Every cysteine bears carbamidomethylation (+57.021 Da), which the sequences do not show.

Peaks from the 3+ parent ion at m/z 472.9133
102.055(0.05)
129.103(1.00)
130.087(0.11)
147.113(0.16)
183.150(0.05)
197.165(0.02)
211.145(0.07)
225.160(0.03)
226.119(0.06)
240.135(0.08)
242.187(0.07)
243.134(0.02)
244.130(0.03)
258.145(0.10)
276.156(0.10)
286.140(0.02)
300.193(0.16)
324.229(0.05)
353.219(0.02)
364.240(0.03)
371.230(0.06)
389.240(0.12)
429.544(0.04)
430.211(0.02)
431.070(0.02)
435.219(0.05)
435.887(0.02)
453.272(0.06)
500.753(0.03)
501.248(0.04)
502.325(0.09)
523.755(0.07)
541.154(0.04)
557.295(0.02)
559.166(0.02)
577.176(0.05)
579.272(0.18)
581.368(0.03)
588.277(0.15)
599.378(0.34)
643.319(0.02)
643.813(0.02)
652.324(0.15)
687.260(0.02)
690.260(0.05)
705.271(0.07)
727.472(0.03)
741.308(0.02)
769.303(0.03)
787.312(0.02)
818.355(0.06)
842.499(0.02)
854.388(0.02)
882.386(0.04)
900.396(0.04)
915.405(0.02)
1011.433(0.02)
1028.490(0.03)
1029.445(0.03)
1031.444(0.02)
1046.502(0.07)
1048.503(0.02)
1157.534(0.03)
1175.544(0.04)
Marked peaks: none
Candidates, best first: no peptide assigned

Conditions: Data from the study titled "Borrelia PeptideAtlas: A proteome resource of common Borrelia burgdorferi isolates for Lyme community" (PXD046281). Source organism: Borreliella burgdorferi. Experimental condition: run type: fraction series; strain: B31-5A4; extract: total proteome, high pH reversed-phase fractionation; fraction: fraction 14.